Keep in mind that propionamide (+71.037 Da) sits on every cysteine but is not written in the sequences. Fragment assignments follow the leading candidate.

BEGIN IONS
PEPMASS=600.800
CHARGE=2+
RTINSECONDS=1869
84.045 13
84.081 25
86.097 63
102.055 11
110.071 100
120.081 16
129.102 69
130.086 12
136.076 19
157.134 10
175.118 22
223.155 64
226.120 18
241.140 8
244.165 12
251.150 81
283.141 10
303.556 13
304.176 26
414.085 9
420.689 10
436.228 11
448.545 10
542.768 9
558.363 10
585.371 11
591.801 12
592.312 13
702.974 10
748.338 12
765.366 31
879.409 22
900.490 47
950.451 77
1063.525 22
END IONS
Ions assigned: 86.097 [imm(L/I)]; 110.071 [imm(H)]; 136.076 [imm(Y)]; 175.118 [y1]; 223.155 [a2]; 251.150 [b2]; 283.141 [int. ANP]; 304.176 [b3-H2O]; 436.228 [b4]; 591.801 [precursor-H2O++]; 748.338 [y6-NH3]; 765.366 [y6]; 879.409 [y7]; 950.451 [y8]; 1063.525 [y9]
Putative peptide: HLANPYGSWR, 99%
PTMs: none | Elemental formula: C55H77N17O14 | Calculated mass: 1199.5836 Da | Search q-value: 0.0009 | Neutral mass: 1199.585 Da

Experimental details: The sample was taken from Bos taurus. Experimental condition: strain: German Holstein; material: kidney cortex and medulla; medium: total mixed ration, 15% crude protein. Digestion enzyme: trypsin. Measurements were performed with Q Exactive HF as the instrument.